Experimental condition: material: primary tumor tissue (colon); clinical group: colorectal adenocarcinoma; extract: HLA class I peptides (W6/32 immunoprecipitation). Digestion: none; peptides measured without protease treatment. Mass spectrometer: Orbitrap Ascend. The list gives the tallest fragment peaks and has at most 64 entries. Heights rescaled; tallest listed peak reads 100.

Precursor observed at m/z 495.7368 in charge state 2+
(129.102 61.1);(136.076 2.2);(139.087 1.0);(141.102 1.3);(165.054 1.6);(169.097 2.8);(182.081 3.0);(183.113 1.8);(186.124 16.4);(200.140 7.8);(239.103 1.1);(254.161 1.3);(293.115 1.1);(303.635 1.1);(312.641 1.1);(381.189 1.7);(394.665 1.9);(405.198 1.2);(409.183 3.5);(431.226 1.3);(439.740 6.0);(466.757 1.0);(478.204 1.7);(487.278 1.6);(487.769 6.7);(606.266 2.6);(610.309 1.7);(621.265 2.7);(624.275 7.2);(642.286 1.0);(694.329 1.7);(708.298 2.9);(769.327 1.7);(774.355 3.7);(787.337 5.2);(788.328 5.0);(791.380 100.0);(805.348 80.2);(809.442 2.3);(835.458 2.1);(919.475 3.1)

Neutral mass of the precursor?
Taking the proton mass 1.00728 off the m/z and then multiplying by 2 gives 989.459 Da.

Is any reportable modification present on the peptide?
No.

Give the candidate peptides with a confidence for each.
GKPSSHSQY 99%

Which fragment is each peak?
b8-H2O = 791.380, y7 = 805.348, b2 = 186.124, PSSHSQ internal = 624.275, y7-H2O = 787.337, y7-NH3 = 788.328, PSSH internal = 409.183, y1 = 182.081, y6 = 708.298, b2-NH3 = 169.097, y5 = 621.265, imm(Y) = 136.076, y7-NH3++ = 394.665, b8++ = 405.198, y2-NH3 = 293.115

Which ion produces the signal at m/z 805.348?
The peak at m/z 805.348 is the ion y7, which here means the last 7 residues (PSSHSQY), charge 1+.